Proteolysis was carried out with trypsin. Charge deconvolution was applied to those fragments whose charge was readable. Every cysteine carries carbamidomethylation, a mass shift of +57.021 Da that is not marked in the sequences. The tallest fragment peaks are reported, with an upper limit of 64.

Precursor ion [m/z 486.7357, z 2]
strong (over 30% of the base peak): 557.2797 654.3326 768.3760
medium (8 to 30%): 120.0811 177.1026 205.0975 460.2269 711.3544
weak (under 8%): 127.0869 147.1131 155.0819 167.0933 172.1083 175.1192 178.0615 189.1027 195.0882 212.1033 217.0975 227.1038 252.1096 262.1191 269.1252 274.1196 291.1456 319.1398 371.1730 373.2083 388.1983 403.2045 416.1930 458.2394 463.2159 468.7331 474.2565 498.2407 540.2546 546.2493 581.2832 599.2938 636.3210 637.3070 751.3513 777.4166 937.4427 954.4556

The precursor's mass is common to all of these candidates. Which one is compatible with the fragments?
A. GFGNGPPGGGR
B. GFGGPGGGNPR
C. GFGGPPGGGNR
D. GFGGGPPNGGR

Choice C (GFGGPPGGGNR). Matched b and y ions by option: 5 for A, 9 for B, 11 for C and 8 for D.

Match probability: 0.99
Peaks accounted for:
F immonium: 120.0811
GP-28 internal: 127.0869
GP internal: 155.0819
y_1: 175.1192
a_2: 177.1026
b_2: 205.0975
GGP internal: 212.1033
b_3: 262.1191
PGGG internal: 269.1252
a_4: 291.1456
b_4: 319.1398
a_5: 388.1983
y_4: 403.2045
b_5: 416.1930
y_5: 460.2269
y_6-17: 540.2546
y_6: 557.2797
y_7-17: 637.3070
y_7: 654.3326
y_8: 711.3544
y_9-17: 751.3513
y_9: 768.3760